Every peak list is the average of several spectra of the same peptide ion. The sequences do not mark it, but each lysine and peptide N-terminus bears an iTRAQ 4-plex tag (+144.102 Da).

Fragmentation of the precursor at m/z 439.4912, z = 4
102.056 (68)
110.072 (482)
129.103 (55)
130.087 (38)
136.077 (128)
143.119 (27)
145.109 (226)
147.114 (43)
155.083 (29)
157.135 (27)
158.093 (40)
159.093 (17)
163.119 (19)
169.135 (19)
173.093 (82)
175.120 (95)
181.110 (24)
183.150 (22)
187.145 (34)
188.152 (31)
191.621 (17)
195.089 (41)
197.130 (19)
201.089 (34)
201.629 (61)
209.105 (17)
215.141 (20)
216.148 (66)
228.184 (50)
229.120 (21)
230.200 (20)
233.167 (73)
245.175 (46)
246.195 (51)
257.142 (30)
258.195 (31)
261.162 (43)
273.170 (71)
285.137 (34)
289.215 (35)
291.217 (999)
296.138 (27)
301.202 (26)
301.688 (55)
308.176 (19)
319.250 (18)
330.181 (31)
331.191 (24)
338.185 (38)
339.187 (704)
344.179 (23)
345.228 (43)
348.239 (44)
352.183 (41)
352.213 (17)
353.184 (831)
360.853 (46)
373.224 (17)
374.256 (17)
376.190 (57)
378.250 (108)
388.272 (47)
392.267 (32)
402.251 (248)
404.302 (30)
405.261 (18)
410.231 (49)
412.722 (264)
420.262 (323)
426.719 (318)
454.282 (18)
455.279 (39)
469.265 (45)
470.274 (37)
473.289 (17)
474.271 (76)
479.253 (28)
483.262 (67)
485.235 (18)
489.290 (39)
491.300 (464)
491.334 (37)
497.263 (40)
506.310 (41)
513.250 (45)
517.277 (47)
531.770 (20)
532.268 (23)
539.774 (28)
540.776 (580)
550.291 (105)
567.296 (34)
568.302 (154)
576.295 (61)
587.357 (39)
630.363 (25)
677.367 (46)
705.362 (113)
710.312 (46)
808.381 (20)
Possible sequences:
- QHSAHFLDAIAEK (confidence 0.99)
PTMs: only the fixed ones
Calculated mass: 1753.9355 Da
Share of listed intensity explained: 67%
Bond coverage: 12 of 12
Protein: High molecular weight rhoptry protein 3 (RhopH3, Q8I395)
Species: Plasmodium falciparum
Order not shown by the fragments: none
Interpreted peaks:
ion	m/z
y1+	291.217
y2+	420.262
y3+	491.300
b1+	273.170
b2+	410.231
b3+	497.263
b4+	568.302
b5+	705.362
b5++	353.184
b6++	426.719
b7++	483.262
b8++	540.776
b8+++	360.853
b9++	576.295
y2-H2O+	402.251
y2-H2O++	201.629
y3-H2O+	473.289
y3-NH3+	474.271
y4-NH3+	587.357
b3-H2O+	479.253
b4-H2O+	550.291
b5-H2O++	344.179
b8-H2O++	531.770
b8-NH3++	532.268
a1+	245.175
a3+	469.265
a5+	677.367
internal AE-CO	173.093
internal AH-CO	181.110
internal AE	201.089
internal AH	209.105
internal LD	229.120
internal FL-CO	233.167
internal HF-CO	257.142
internal FL	261.162
internal HF	285.137
internal HSA	296.138
internal FLD	376.190
internal HFLD	513.250
immonium E	102.056
immonium H	110.072
intact tag	145.109

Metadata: This sample is of Plasmodium falciparum origin. Peptide fragmentation: HCD.